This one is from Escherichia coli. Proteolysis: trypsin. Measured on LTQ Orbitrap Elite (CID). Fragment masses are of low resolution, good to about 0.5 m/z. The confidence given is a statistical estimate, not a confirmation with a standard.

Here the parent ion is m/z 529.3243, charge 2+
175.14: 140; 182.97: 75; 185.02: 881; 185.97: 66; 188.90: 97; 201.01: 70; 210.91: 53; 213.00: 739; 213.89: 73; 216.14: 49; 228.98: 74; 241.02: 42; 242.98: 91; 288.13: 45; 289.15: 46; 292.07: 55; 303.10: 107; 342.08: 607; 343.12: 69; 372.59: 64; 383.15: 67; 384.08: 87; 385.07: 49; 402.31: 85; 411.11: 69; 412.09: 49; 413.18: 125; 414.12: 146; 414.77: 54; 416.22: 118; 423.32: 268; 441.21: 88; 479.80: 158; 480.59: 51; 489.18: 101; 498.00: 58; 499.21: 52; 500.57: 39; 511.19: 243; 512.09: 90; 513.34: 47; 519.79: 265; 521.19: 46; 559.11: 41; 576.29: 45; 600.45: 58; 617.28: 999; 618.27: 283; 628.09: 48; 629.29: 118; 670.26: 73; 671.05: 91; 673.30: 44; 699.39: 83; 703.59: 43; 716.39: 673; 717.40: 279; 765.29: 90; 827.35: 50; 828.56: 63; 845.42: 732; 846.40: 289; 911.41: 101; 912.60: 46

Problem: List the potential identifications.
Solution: VLEVSNLRK
Estimated confidence: confident, 99%

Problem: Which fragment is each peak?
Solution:
185.02  a2
213.00  b2
303.10  y2
342.08  b3
413.18  a4
414.12  y7-H2O++
416.22  y3
423.32  y7++
441.21  b4
479.80  y8++
617.28  y5
618.27  y5 iso1
699.39  y6-NH3
716.39  y6
717.40  y6 iso1
827.35  y7-H2O
845.42  y7
846.40  y7 iso1
911.41  b8
912.60  b8 iso1

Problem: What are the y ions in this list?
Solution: y2, y3, y5, y6, y7 and y8.

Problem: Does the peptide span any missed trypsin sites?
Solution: Cleavage was missed after R8, for a total of 1.

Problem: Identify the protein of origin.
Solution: Energy-dependent translational throttle protein EttA (ettA, P0A9W4), residues 323 to 331.

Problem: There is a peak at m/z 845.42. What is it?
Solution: You are looking at y7 at m/z 845.42, which corresponds to the last 7 residues (EVSNLRK), charge 1+.